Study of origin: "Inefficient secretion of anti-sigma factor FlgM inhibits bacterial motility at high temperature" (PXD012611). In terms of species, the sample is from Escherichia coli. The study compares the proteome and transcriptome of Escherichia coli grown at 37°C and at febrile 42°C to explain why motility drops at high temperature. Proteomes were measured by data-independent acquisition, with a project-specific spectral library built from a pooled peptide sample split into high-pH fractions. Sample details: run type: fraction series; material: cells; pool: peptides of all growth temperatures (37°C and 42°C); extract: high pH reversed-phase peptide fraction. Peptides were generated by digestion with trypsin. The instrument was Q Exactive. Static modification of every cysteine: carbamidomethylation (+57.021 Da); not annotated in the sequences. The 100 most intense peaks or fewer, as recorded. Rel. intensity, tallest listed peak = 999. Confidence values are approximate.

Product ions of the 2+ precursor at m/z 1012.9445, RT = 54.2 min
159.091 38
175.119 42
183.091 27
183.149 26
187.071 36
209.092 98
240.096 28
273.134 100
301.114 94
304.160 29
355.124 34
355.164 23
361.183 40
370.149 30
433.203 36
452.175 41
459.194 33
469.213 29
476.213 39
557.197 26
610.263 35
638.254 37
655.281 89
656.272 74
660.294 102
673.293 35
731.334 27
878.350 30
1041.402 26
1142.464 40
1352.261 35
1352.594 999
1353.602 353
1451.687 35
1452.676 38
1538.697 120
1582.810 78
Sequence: GENWSVPLTYSENDEER
Confidence: 0.99
Monoisotopic mass: 2023.8759 Da | Bond coverage: 10 of 16 | Protein match: Type IV methyl-directed restriction enzyme EcoKMcrB subunit (mcrB, P15005) | Protein's organism: Escherichia coli
Matched peaks: 159.091 W immonium, 175.119 y1, 187.071 b2, 301.114 b3, 304.160 y2, 433.203 y3, 557.197 b5-NH3, 655.281 b6-H2O, 656.272 b6-NH3, 673.293 b6, 878.350 y7, 1041.402 y8, 1142.464 y9, 1352.594 y11, 1353.602 y11 isotope, 1538.697 y13